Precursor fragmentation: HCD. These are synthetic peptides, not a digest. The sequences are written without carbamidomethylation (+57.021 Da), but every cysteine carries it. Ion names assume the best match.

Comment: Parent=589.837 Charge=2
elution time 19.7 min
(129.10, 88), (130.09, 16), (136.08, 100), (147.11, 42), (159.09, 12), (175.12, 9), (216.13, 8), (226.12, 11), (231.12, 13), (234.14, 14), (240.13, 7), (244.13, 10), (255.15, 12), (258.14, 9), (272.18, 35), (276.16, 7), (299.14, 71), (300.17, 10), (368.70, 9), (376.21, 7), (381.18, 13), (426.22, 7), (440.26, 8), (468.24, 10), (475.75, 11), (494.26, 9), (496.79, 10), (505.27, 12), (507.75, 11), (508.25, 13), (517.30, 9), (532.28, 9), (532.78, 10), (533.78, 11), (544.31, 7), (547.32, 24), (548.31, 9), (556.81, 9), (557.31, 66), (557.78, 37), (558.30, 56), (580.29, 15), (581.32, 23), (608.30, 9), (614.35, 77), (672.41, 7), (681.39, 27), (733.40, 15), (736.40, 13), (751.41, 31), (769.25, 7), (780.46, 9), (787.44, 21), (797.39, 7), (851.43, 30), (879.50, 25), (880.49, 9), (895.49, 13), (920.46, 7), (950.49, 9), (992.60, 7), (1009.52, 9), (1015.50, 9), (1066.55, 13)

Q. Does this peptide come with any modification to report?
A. No, none to report.

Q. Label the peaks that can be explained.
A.
y1 +K	147.11
y2 +E	276.16
y5 +GAL	517.30
y6 +P	614.35
y7 +H	751.41
y7 2+	376.21
y8 +K	879.50
y8 2+	440.26
y9 +L	992.60
y9 2+	496.79
b2 +WL	300.17
y1-H2O	129.10
y1-NH3	130.09
y2-H2O	258.14
y7-H2O	733.40
b4-H2O	547.32
a2	272.18
precursor-NH3 2+	581.32
int(PGA)	226.12
int(PGALE)	468.24
imm W	159.09

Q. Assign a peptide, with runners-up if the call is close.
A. WLKHPGALEK (99%)

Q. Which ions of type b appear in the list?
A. b2.